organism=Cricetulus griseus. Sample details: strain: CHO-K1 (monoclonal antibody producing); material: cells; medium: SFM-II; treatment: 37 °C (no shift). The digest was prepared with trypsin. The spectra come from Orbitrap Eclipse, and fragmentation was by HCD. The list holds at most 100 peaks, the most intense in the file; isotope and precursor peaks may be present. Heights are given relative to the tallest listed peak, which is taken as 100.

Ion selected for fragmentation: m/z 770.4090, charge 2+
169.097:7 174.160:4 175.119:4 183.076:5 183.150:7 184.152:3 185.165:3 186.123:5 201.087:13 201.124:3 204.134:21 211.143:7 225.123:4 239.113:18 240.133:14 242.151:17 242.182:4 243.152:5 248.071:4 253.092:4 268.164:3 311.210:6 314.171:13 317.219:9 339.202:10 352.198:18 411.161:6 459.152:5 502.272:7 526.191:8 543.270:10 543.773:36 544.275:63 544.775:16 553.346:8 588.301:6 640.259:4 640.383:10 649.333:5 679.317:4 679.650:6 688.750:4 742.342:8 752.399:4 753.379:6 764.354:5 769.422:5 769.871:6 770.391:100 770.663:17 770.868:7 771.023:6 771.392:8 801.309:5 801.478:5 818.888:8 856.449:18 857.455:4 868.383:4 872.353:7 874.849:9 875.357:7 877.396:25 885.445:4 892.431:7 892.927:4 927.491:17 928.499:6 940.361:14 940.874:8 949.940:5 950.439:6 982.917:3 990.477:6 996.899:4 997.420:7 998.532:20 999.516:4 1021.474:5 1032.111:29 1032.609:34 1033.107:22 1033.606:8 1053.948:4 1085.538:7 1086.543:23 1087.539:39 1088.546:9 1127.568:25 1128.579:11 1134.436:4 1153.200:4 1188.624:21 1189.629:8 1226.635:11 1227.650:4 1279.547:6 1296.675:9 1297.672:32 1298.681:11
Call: EALVEAASESPRPAL
Match probability: 90%
Molecular formula: C66H110N18O24 | Share of listed intensity explained: 15% | Backbone bonds with an ion: 8 of 14 | Specificity: one end was not made by the enzyme
Ion assignments:
183.08 → b_2-H2O
201.09 → b_2
314.17 → b_3
553.35 → y_5
640.38 → y_6
752.40 → y_7-NH3
753.38 → b_8-H2O
856.45 → y_8
857.46 → y_8 iso1
927.49 → y_9
928.50 → y_9 iso1
998.53 → y_10
1127.57 → y_11
1128.58 → y_11 iso1
1226.64 → y_12